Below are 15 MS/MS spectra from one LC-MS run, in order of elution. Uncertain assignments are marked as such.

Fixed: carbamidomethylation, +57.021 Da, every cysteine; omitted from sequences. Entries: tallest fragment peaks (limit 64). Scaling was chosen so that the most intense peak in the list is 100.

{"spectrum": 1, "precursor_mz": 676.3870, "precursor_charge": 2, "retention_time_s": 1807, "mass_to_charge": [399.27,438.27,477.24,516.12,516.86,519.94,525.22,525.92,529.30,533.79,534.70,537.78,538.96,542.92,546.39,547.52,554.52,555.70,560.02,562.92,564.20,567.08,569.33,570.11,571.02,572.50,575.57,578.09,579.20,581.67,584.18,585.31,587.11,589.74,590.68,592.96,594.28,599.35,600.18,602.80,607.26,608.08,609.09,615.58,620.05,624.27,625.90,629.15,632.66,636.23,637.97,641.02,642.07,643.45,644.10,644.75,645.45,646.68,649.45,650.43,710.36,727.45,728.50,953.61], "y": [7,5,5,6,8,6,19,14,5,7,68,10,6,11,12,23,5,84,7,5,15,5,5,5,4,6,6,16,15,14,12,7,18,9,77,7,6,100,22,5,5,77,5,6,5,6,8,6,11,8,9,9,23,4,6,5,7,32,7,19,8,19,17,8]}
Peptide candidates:
#1 QLAAAVRSRRSH (0.55)
Assigned peaks:
y3: 399.27
b5-NH3: 438.27
b11^2: 599.35
b7: 710.36
b9: 953.61

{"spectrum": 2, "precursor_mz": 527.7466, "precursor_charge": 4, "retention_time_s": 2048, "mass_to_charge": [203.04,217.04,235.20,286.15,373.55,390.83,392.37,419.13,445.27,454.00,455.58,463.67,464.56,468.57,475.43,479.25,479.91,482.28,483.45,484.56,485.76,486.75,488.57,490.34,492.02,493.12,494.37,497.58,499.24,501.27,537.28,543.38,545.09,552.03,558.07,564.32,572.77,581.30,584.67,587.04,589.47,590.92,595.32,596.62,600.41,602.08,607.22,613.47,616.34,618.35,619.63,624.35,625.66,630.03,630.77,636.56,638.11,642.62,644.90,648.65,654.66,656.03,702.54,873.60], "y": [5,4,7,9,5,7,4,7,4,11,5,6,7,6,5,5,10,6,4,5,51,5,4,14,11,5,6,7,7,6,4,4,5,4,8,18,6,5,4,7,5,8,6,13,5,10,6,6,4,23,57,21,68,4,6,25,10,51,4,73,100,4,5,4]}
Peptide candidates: unidentified

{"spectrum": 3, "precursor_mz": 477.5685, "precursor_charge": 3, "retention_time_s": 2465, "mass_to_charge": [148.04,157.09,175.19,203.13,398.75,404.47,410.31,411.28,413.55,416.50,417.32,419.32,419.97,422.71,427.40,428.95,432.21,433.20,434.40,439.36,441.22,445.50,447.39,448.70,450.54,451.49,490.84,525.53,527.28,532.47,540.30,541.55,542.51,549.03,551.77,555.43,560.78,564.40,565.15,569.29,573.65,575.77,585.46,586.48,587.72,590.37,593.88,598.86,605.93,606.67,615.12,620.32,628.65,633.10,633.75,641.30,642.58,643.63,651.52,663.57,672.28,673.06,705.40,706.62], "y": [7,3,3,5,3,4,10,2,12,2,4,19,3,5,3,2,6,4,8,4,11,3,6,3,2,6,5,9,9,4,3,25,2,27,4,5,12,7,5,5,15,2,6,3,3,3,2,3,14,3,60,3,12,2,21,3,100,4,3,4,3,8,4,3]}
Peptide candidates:
#1 SDTFKKARDAYE (0.98)
Assigned peaks:
y1: 148.04
b2: 203.13
y10^3: 410.31
b9^2: 525.53
b10^2: 560.78
y10-H2O^2: 605.93
y10^2: 615.12
b11-H2O^2 or b11-NH3^2: 633.75
b11^2: 642.58

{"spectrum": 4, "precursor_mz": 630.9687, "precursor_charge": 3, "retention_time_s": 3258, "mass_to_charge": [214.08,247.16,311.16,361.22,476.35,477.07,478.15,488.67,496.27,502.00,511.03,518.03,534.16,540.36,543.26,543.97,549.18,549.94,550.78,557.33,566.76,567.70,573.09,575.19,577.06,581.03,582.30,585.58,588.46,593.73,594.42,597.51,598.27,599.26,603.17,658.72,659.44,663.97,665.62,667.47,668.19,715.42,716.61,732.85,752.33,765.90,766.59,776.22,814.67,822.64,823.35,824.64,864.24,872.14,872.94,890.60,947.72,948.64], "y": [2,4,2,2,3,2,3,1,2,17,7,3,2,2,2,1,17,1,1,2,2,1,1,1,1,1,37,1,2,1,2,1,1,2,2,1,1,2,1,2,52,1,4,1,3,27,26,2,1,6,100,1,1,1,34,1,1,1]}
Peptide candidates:
#1 LTLHHCHYSANPVNVE (0.90)
Assigned peaks:
y2: 247.16
y12^3: 476.35
b12^3: 478.15
b13^3: 511.03
b14^3: 549.18
y5: 557.33
b15^3: 582.30
b11^2: 668.19
b12^2: 716.61
b13^2: 765.90
b14^2: 823.35

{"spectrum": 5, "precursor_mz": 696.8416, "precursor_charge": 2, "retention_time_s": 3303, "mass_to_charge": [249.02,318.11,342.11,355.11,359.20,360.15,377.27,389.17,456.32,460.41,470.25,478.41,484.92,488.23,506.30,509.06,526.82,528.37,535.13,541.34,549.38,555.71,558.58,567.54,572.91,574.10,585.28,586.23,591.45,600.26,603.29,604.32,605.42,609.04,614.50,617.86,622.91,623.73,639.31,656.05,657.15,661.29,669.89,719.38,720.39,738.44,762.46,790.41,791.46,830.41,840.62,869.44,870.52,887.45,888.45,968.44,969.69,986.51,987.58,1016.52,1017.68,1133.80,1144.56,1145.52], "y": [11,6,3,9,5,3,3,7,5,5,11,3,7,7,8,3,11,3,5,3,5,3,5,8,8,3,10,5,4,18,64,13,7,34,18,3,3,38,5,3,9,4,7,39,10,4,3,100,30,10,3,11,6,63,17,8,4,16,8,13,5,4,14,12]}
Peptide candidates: no peptide assigned

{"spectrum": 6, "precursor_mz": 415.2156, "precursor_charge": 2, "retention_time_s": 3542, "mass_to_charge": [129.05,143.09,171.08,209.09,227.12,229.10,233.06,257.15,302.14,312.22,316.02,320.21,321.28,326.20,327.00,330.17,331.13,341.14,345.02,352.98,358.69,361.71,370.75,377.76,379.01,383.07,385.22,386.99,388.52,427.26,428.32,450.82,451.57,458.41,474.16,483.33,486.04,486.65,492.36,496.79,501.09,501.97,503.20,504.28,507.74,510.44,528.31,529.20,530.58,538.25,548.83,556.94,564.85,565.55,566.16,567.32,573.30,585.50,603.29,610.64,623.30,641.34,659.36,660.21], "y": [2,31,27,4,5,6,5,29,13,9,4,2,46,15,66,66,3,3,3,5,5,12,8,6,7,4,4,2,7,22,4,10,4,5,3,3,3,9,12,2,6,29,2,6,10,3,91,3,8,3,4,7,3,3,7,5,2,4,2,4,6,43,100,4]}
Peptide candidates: unidentified

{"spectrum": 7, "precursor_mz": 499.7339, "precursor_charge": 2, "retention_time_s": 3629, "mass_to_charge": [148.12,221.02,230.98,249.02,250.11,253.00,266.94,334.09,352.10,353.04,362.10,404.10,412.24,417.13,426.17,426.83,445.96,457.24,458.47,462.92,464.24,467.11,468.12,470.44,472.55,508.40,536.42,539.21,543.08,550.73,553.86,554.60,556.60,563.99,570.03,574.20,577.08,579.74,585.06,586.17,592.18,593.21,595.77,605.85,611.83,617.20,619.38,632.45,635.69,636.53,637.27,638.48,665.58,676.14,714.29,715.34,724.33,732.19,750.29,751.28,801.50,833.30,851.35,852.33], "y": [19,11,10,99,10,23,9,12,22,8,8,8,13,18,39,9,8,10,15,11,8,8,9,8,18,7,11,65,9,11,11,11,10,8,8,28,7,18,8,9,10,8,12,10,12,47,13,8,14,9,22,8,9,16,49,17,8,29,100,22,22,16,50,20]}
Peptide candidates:
#1 EHPCLLTE (0.85)
Assigned peaks:
y1: 148.12
y2: 249.02
b2: 266.94
y3: 362.10
b7^2 or y7-H2O^2: 426.17
y4-H2O: 457.24
b5: 637.27
y6 or b6-H2O: 732.19
b6: 750.29
b6 13C: 751.28
b7-H2O: 833.30
b7: 851.35
b7 13C: 852.33

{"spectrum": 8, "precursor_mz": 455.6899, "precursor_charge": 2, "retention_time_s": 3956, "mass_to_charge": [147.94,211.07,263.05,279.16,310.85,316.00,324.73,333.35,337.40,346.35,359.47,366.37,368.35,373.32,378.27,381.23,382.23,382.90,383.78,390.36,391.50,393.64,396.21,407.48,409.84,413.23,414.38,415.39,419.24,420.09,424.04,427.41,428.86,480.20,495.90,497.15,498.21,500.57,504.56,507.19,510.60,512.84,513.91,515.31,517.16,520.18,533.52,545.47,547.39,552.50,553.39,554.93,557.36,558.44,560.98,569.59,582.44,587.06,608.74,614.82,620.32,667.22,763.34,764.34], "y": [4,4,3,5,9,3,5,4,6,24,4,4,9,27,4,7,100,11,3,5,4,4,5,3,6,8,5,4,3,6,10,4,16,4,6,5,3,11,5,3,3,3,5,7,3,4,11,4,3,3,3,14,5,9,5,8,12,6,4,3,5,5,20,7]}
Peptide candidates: none found

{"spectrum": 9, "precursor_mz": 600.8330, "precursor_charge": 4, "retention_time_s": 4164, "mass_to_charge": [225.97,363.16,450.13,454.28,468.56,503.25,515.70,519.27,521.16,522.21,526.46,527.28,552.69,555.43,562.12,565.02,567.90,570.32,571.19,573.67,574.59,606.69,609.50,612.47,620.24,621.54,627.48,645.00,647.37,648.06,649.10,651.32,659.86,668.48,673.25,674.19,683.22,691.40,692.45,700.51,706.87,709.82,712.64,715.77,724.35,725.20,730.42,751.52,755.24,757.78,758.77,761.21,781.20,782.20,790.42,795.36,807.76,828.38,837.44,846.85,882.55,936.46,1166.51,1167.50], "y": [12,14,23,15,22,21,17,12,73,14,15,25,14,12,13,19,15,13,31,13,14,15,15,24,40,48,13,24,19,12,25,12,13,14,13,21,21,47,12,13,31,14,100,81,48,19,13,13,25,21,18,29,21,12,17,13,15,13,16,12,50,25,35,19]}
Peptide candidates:
#1 QQSLQRLVTEKPSTLAVASDKT (0.99)
Assigned peaks:
y3: 363.16
y4: 450.13
y5-H2O: 503.25
y5: 521.16
y5 13C: 522.21
y12^2: 609.50
y6: 620.24
y7-H2O: 673.25
y7: 691.40
y7 13C: 692.45
y14^2: 724.35
b7-NH3: 837.44
b8-NH3: 936.46
b10-NH3: 1166.51
b10-NH3 13C: 1167.50

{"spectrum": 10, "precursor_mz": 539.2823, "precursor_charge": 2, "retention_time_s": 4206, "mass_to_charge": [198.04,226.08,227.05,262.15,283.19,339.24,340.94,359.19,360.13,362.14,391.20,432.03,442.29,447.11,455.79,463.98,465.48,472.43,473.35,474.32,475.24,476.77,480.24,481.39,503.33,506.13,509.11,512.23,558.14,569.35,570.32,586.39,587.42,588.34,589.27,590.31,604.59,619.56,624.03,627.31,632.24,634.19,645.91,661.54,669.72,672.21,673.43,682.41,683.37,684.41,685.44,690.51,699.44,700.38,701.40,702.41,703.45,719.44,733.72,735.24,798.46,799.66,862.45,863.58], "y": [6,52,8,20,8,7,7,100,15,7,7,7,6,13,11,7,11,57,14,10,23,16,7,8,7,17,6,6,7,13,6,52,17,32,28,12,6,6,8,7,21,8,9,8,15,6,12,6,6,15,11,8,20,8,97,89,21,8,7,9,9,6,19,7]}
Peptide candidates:
#1 KYLAEGGPDK (0.35)
#2 RDAIFIVDE (0.30)
Different peptides fit this precursor.
Assigned peaks (best match):
y2: 262.15
y3: 359.19
y3 13C: 360.13
y9^2: 475.24
b5-NH3: 588.34
y7: 673.43
b7-H2O: 701.40
b7: 719.44
b8-H2O: 798.46
b8-H2O 13C: 799.66

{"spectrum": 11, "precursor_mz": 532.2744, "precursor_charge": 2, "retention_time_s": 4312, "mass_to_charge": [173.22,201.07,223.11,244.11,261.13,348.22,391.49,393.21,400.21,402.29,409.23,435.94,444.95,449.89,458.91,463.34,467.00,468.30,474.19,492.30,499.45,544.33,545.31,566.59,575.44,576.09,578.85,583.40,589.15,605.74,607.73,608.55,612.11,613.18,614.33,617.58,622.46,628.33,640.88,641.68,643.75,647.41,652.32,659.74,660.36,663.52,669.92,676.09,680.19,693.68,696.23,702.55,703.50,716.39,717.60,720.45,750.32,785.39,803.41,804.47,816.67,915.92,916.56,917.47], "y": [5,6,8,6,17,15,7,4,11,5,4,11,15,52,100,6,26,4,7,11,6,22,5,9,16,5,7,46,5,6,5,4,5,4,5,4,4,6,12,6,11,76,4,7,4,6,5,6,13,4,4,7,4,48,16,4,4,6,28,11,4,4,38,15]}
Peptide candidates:
#1 SRFEPVSLE (0.95)
Assigned peaks:
y2: 261.13
y3: 348.22
b8^2: 458.91
a4: 492.30
y5: 544.33
y5 13C: 545.31
b6: 716.39
b7-H2O: 785.39
b7: 803.41
b7 13C: 804.47
b8: 916.56
b8 13C: 917.47

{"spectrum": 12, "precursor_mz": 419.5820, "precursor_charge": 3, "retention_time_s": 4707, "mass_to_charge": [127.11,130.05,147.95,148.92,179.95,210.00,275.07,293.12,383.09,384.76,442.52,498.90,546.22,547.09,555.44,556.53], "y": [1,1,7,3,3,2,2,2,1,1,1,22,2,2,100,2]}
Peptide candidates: none found

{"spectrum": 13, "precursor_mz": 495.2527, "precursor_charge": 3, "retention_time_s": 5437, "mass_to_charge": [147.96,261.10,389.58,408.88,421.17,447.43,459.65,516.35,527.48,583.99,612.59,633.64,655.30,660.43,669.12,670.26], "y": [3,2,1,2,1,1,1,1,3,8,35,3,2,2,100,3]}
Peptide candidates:
#1 KKFNPFMCLGLE (0.90)
Assigned peaks:
y1: 147.96
y2: 261.10
b8^2: 527.48
b9^2: 583.99
b10^2: 612.59
b11^2: 669.12

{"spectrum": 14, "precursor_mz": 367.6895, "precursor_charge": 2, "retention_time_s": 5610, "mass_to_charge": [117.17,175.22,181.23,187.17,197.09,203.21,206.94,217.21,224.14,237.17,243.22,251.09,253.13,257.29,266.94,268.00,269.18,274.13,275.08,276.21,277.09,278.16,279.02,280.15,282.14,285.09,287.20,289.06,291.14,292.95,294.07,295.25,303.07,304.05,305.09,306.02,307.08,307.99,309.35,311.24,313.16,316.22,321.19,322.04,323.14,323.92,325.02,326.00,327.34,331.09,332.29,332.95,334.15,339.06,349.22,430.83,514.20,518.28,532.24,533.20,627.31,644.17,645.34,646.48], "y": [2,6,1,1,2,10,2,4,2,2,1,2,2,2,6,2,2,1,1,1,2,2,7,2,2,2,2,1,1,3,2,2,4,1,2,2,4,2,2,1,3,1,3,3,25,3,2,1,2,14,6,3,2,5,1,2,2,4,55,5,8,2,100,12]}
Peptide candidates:
#1 TDFPALA (0.75)
Assigned peaks:
y2: 203.21
b2: 217.21
y5: 518.28
b5: 532.24
b5 13C: 533.20
b6-H2O: 627.31
b6: 645.34
b6 13C: 646.48

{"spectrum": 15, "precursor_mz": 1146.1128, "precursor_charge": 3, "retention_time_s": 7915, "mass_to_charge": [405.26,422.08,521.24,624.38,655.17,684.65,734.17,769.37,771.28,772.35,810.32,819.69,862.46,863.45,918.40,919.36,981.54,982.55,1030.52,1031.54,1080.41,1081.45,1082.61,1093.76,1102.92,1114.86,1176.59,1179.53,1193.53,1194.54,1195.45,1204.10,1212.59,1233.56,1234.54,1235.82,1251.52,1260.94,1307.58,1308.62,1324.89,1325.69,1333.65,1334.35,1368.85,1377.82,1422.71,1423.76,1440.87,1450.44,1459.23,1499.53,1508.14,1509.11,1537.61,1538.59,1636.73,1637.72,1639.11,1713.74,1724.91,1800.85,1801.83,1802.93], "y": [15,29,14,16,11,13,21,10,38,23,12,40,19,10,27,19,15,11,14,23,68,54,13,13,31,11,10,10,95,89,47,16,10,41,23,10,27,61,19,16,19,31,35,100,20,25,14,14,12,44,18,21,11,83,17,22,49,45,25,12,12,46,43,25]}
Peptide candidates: unknown

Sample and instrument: Taxon: Schizosaccharomyces pombe OY26. Sample details: strain: oy26; material: whole cell lysate; extract: in-gel digest with GluC. Digestion was done with Glu-C. Acquisition details: instrument LTQ Orbitrap Elite, fragmentation CID. Fragment masses are of low resolution, good to about 0.5 m/z.